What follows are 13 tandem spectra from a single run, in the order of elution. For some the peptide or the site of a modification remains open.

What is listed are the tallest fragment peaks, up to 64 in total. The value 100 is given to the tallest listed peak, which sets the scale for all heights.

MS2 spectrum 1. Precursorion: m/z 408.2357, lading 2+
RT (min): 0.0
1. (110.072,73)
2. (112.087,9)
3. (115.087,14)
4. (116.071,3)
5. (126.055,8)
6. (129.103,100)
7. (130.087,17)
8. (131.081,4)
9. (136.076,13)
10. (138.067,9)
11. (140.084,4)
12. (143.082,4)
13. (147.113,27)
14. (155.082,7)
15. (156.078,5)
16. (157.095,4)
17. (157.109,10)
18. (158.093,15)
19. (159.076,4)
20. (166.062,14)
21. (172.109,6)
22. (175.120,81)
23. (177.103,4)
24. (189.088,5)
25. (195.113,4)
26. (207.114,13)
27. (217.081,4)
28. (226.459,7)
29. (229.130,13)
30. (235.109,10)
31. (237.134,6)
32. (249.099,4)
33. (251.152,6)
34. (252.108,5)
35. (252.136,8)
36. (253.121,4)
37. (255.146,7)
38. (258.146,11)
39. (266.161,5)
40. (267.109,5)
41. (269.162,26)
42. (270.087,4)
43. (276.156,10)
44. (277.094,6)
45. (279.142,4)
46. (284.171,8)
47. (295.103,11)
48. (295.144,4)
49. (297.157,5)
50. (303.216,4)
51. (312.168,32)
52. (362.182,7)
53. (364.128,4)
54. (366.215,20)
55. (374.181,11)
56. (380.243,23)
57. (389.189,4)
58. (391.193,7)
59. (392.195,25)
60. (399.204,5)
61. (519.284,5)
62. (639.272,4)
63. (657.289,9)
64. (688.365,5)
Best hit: not identified

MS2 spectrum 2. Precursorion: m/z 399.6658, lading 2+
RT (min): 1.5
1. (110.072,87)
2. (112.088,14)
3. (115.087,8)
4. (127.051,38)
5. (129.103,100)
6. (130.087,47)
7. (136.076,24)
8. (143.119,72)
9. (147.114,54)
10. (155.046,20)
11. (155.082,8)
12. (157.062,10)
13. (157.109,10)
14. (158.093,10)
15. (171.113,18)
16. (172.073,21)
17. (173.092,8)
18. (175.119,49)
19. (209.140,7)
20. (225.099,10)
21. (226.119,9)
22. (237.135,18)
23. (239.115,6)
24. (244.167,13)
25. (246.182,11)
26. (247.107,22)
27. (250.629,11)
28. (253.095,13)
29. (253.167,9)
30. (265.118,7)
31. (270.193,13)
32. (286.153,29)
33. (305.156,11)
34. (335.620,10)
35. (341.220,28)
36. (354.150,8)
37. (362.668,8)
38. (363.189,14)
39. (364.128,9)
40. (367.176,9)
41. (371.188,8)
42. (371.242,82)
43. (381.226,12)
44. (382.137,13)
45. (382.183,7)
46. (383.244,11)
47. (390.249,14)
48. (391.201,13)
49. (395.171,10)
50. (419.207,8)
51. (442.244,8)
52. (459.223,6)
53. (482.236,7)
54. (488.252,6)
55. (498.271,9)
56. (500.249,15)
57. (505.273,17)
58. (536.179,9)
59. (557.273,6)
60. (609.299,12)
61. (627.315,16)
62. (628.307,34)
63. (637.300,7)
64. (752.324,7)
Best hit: unknown

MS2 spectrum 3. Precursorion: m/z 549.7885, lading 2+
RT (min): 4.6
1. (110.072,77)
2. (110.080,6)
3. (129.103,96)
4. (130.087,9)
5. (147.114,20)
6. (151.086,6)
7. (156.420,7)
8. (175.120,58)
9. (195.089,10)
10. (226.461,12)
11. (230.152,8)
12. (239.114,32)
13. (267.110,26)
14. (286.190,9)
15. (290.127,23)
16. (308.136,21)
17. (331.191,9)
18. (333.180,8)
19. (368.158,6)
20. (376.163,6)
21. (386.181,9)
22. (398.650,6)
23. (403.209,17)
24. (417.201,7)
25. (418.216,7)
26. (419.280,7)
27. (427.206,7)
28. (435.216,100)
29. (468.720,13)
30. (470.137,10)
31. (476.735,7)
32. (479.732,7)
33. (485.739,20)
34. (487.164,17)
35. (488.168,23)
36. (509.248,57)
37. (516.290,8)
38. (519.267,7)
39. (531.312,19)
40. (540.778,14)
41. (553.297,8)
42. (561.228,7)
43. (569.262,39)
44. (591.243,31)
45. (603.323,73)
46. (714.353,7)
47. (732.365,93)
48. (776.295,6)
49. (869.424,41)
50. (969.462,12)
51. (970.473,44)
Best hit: KTHESINNR (0.98)
Calculated mass: 1097.5578 Da; Intensity explained: 55%; Bond coverage: 7 of 8
Ions assigned: y(1) at 175.120; y(3) at 403.209; y(4) at 516.290; y(5) at 603.323; y(6) at 732.365; y(7) at 869.424; y(7)^2 at 435.216; y(8) at 970.473; y(8)^2 at 485.739; b(2) at 230.152; y(3)-17 at 386.181; y(6)-18 at 714.353; y(8)-18^2 at 476.735; precursor-18^2 at 540.778; int(TH) at 239.114; int(HE) at 267.110; int(THE) at 368.158; imm(H) at 110.072

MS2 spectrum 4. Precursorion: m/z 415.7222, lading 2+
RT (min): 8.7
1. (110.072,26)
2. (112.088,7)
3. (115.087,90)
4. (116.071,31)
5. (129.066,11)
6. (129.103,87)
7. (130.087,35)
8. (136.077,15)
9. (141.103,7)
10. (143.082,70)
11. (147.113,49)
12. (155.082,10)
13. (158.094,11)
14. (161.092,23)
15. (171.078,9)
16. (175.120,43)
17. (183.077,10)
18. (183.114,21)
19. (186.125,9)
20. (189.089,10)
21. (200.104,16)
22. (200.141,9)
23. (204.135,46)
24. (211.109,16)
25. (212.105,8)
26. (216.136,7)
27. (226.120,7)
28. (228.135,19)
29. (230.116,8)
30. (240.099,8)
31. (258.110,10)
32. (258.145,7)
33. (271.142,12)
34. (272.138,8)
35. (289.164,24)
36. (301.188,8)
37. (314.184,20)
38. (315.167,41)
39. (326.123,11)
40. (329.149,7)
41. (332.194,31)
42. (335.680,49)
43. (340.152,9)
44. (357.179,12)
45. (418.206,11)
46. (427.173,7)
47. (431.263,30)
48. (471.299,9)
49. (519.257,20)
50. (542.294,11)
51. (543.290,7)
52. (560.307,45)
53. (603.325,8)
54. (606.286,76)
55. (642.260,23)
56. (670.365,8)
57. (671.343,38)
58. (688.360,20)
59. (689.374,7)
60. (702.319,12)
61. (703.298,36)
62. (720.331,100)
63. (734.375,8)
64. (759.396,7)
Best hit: AAQEVQGK (0.99)
Calculated mass: 829.4294 Da; Intensity explained: 54%; Bond coverage: 7 of 7
Ions assigned: y(1) at 147.113; y(2) at 204.135; y(3) at 332.194; y(4) at 431.263; y(4)^2 at 216.136; y(5) at 560.307; y(6) at 688.360; y(7) at 759.396; b(2) at 143.082; b(3) at 271.142; y(1)-18 at 129.103; y(1)-17 at 130.087; y(2)-18 at 186.125; y(3)-18 at 314.184; y(3)-17 at 315.167; y(5)-18 at 542.294; y(6)-17 at 671.343; y(6)-18^2 at 335.680; a(2) at 115.087; int(AQ) at 200.104; int(VQ-28) at 200.141; int(VQ) at 228.135; int(QE-28) at 230.116; int(QE-18) at 240.099; int(QE) at 258.110; int(AQE) at 329.149; int(QEV) at 357.179

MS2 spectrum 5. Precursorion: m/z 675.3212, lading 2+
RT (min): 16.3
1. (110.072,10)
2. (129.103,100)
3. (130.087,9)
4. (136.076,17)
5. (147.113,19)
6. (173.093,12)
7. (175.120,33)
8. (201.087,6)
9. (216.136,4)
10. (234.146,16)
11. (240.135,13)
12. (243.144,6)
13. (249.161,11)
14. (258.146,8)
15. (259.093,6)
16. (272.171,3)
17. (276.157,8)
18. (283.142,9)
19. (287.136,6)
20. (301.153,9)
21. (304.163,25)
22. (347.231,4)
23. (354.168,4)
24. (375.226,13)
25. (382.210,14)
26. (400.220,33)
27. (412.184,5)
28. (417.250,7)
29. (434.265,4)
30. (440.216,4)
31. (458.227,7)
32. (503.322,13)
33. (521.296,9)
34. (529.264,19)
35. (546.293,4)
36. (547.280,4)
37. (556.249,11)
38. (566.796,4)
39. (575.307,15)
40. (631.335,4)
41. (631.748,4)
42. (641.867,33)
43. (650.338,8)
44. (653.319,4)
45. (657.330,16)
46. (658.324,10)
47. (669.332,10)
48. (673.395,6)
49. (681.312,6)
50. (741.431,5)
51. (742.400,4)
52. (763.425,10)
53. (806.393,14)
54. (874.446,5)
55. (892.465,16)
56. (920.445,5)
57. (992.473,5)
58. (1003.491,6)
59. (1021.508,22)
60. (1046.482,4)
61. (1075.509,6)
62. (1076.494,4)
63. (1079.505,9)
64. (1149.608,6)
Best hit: no confident match

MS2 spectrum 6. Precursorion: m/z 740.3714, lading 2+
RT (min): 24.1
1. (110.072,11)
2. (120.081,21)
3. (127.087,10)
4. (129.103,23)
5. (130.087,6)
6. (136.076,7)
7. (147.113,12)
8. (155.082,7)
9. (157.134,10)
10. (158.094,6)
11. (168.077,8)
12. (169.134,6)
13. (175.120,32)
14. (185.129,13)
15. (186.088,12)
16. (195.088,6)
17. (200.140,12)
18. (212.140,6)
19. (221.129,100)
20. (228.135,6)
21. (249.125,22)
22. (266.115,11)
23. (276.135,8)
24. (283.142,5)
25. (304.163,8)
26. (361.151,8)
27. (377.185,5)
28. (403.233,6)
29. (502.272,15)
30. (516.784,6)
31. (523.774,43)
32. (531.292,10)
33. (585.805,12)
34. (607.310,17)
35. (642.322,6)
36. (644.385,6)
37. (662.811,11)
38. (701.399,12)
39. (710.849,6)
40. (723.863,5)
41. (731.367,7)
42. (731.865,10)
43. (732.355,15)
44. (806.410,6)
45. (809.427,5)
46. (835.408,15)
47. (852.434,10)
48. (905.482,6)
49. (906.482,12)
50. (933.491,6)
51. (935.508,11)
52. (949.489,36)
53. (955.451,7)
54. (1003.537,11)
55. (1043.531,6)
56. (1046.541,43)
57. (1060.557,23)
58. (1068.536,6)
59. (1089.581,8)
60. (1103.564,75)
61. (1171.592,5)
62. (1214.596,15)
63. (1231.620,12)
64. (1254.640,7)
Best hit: none found

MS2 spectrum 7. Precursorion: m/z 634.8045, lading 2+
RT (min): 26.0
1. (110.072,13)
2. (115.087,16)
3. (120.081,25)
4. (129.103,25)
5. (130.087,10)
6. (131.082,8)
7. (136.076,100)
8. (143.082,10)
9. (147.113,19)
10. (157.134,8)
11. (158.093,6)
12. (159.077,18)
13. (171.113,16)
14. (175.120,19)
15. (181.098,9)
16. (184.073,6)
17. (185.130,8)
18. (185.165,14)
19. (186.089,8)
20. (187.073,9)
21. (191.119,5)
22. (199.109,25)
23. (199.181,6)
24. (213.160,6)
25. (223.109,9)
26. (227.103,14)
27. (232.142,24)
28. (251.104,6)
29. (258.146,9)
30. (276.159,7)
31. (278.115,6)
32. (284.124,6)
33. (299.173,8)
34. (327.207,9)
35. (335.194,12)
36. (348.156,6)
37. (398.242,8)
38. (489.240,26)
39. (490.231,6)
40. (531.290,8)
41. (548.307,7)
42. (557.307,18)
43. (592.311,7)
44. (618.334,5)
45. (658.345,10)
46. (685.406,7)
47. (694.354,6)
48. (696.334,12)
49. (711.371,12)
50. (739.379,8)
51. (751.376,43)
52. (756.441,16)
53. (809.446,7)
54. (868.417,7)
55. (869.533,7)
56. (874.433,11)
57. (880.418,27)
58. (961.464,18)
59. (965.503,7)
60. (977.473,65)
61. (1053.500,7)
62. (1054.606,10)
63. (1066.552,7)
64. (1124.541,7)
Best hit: GSGEEIGTYVEK (0.75)
Ions assigned: y(1) at 147.113; y(2) at 276.159; y(7) at 809.446; y(10) at 1124.541; y(1)-18 at 129.103; y(1)-17 at 130.087; y(2)-18 at 258.146; b(3)-18 at 184.073; imm(Y) at 136.076
Further peaks fit a co-eluting peptide: SAMPEGYVQER (2+), giving b(2) at 159.077; y(1) at 175.120; y(4) at 531.290; y(5) at 694.354; y(6) at 751.376; y(7) at 880.418; y(8) at 977.473

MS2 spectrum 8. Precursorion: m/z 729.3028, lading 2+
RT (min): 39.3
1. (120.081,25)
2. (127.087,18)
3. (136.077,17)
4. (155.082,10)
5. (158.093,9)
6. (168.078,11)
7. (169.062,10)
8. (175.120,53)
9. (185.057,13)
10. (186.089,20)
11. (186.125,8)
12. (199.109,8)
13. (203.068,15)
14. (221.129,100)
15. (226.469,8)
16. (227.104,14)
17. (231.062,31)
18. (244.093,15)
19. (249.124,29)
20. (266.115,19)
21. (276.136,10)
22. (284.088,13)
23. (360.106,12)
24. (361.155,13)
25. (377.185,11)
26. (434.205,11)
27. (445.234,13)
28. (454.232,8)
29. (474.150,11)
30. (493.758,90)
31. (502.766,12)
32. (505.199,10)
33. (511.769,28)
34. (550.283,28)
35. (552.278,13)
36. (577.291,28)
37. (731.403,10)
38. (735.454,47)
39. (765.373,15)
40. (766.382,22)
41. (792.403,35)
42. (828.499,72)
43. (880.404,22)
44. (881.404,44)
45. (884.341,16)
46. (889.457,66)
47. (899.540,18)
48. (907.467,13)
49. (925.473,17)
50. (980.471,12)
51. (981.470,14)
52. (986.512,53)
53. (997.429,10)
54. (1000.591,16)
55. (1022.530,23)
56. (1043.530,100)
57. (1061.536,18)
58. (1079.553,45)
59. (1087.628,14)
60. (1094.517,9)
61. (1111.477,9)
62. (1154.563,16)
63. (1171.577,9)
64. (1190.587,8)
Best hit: unassigned

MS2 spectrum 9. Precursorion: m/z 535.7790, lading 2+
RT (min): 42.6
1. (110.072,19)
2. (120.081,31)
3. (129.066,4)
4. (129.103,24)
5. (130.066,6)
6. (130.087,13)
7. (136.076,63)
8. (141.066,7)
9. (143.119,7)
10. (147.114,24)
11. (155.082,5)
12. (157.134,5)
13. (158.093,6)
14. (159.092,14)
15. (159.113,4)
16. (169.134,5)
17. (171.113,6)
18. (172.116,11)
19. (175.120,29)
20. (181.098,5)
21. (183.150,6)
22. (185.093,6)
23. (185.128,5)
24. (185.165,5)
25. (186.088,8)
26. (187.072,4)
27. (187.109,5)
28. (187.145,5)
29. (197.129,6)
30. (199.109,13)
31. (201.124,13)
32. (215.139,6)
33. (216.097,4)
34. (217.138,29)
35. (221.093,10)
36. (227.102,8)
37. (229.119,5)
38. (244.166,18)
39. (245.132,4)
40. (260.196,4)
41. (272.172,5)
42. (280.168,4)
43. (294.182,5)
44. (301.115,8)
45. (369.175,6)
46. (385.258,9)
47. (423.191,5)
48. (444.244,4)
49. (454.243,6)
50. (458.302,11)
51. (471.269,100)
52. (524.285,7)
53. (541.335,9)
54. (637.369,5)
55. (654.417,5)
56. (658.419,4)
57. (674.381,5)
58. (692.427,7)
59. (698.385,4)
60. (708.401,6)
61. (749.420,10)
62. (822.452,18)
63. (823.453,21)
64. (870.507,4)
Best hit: ADSVIQYFK (0.65)
Ions assigned: y(1) at 147.114; y(2) at 294.182; y(5) at 698.385; b(2) at 187.072; y(1)-18 at 129.103; y(1)-17 at 130.087; imm(F) at 120.081; imm(Y) at 136.076

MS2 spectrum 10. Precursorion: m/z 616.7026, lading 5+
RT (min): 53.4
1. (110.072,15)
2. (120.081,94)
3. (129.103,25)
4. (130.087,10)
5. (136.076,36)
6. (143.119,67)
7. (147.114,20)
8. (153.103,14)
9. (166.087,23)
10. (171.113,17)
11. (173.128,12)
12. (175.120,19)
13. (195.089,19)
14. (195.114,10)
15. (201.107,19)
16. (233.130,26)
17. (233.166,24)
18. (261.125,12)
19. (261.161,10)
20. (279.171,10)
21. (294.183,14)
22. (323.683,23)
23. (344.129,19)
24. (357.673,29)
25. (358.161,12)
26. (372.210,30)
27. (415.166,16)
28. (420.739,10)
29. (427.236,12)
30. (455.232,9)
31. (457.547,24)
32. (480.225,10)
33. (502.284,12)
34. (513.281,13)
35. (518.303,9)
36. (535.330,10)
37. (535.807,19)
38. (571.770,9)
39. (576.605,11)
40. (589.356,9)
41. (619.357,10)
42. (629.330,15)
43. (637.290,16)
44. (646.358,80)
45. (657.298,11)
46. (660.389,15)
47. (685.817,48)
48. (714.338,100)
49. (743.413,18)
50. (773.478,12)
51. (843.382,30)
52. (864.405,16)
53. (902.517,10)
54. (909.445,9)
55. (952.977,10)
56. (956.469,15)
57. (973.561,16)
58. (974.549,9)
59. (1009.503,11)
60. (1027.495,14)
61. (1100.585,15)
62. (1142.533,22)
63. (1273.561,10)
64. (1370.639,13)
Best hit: no reliable match

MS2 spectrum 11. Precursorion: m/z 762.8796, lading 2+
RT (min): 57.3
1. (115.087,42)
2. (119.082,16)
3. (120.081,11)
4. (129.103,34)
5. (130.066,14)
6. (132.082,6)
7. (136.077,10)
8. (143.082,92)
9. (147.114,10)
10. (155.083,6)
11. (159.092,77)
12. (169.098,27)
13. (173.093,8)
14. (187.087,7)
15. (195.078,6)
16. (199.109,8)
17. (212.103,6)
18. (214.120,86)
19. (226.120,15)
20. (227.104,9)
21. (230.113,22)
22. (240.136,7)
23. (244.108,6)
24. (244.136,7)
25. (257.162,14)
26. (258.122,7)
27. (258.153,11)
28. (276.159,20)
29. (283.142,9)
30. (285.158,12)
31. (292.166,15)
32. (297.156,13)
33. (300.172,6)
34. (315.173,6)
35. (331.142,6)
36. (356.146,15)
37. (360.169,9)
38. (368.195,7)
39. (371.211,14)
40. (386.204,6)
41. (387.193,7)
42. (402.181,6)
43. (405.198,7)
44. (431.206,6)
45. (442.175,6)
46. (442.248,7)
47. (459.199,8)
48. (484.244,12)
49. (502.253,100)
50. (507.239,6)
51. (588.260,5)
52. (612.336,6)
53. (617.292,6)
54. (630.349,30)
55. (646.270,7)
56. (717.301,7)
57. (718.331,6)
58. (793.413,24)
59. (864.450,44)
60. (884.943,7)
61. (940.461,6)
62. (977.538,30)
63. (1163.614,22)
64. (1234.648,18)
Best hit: unknown
Several fragments fit a peptide of similar m/z: AAAATQFGSGWAWLAYKPEEK (3+), giving b(2) at 143.082; y(1) at 147.114; b(3) at 214.120; b(4) at 285.158; b(5) at 386.204; y(3) at 405.198; y(4) at 502.253; y(5) at 630.349; y(6) at 793.413; y(7) at 864.450; y(9) at 1163.614; y(10) at 1234.648

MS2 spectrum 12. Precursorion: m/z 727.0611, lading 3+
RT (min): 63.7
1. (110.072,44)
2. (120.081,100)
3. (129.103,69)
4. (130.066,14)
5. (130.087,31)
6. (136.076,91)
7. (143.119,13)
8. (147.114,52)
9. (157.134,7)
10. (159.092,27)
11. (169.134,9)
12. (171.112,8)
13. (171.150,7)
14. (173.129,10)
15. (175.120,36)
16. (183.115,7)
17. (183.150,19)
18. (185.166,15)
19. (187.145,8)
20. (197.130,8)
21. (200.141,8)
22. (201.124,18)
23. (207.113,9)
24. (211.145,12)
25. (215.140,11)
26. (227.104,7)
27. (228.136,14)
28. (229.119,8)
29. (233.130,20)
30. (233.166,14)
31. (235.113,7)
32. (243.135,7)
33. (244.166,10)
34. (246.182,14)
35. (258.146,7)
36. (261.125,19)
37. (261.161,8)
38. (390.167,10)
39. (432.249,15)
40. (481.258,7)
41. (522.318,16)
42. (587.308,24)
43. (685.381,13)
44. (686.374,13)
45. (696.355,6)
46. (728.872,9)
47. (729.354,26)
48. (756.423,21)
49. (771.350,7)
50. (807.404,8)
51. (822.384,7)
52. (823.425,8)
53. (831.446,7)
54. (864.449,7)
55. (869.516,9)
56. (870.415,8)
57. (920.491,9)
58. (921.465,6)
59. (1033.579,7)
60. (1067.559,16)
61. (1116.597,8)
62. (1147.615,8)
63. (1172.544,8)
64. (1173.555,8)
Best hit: VPHSGLSEILNYLAYPIHR (0.98)
Calculated mass: 2178.1586 Da; Intensity explained: 26%; Bond coverage: 9 of 18
Ions assigned: y(1) at 175.120; y(4) at 522.318; y(5) at 685.381; y(6) at 756.423; b(2) at 197.130; b(8) at 807.404; b(9) at 920.491; b(10) at 1033.579; b(11) at 1147.615; a(2) at 169.134; int(SGL) at 258.146; imm(H) at 110.072; imm(Y) at 136.076

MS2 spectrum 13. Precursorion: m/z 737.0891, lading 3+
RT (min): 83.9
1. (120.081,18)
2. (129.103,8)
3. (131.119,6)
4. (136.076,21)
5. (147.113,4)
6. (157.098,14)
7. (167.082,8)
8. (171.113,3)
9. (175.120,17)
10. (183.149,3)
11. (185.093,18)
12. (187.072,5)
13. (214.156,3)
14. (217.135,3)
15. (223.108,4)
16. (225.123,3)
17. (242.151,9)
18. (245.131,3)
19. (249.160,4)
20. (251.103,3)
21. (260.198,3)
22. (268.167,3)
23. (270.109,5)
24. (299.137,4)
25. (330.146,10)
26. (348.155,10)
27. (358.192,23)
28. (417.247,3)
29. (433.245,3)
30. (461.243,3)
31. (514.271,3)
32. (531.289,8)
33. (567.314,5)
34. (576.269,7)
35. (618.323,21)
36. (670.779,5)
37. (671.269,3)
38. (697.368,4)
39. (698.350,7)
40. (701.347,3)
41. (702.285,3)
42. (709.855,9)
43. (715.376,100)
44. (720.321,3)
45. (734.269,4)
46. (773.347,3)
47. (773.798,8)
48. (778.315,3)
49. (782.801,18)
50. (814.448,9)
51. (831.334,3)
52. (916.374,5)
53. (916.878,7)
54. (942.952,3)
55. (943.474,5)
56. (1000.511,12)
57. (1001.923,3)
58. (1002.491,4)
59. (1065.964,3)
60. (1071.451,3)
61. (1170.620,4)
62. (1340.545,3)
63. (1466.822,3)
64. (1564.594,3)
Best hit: LQQIIFPFKLFYTFYLK (0.25); LQQLIFPFKLFYTFYLK (0.10)
Ions assigned (best match): y(1) at 147.113; y(2) at 260.198; y(11) at 1466.822; b(2) at 242.151; y(1)-18 at 129.103; b(2)-17 at 225.123; a(2) at 214.156; imm(F) at 120.081; imm(Y) at 136.076

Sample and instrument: enzyme=trypsin. The fragmentation method was HCD.